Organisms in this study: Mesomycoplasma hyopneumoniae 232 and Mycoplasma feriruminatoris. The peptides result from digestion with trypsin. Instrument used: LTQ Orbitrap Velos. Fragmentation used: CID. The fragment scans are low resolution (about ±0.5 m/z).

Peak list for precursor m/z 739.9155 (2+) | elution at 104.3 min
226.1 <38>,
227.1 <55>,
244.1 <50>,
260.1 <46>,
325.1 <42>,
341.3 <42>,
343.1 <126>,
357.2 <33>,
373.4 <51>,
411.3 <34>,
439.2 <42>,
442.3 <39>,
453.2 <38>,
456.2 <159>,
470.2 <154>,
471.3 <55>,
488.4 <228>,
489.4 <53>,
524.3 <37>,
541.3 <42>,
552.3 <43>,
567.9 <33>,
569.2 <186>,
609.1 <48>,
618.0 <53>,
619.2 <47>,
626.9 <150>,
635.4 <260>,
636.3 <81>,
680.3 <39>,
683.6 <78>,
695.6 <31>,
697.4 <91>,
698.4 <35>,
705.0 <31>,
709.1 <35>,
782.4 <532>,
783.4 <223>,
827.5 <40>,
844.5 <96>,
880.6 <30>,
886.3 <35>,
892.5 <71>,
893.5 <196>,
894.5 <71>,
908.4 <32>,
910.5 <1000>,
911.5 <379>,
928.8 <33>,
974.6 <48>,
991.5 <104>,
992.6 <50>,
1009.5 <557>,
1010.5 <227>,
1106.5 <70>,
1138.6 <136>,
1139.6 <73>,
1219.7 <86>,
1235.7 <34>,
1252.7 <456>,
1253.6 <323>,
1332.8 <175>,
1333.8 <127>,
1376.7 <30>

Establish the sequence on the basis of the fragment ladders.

Precursor at m/z 739.9155 and 2+, hence neutral mass 1477.816 Da.

The y series goes from the C-terminus, and its starting value is water plus a proton (19.018):
y2 260.1: +241.1 = tentatively K/Q + L/I, order unknown
y3 373.4: +113.3 = L/I
y4 488.4: +115.0 = D
y5 635.4: +147.0 = F
y6 782.4: +147.0 = F
y7 910.5: +128.1 = K/Q
y8 1009.5: +99.0 = V
y9 1138.6: +129.1 = E
y10 1252.7: +114.1 = N
Whole peptide (MH+) minus the last y ion: 226.1 = tentatively E + P, or L/I + L/I, order unknown

The b series goes from the N-terminus, and its starting value is a proton (1.007):
b2 227.1: +226.1 = tentatively E + P, or L/I + L/I, order unknown
b3 341.3: +114.2 = N
b4 470.2: +128.9 = E
b5 569.2: +99.0 = V
b6 697.4: +128.2 = K/Q
b7 844.5: +147.1 = F
b8 991.5: +147.0 = F
b9 1106.5: +115.0 = D
b10 1219.7: +113.2 = L/I
b11 1332.8: +113.1 = L/I
MH+ - H2O - last b ion: 128.0 = K/Q

The steps fix (226.1 Da)NEV(K/Q)FFDLL(K/Q), where a mass stands for residues that they leave open. L stands for leucine or isoleucine, which have the same mass.

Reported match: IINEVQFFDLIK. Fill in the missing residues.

226.1: II, 226.168 by calculation
Whole peptide: calculated 1477.818 Da, measured 1477.816.

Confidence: 0.99
Annotation: 227.1 (b2); 260.1 (y2); 341.3 (b3); 373.4 (y3); 442.3 (a4); 453.2 (b4-NH3); 456.2 (y7^2); 470.2 (b4); 488.4 (y4); 489.4 (y4 iso1); 541.3 (a5); 552.3 (b5-NH3); 569.2 (b5); 626.9 (y10^2); 635.4 (y5); 636.3 (y5 iso1); 680.3 (b6-NH3); 683.6 (y11^2); 697.4 (b6); 698.4 (b6 iso1); 782.4 (y6); 783.4 (y6 iso1); 827.5 (b7-NH3); 844.5 (b7); 892.5 (y7-H2O); 893.5 (y7-NH3); 894.5 (y7-NH3 iso1); 910.5 (y7); 911.5 (y7 iso1); 974.6 (b8-NH3); 991.5 (b8); 1009.5 (y8); 1010.5 (y8 iso1); 1106.5 (b9); 1138.6 (y9); 1139.6 (y9 iso1); 1219.7 (b10); 1235.7 (y10-NH3); 1252.7 (y10); 1253.6 (y10 iso1); 1332.8 (b11); 1333.8 (b11 iso1)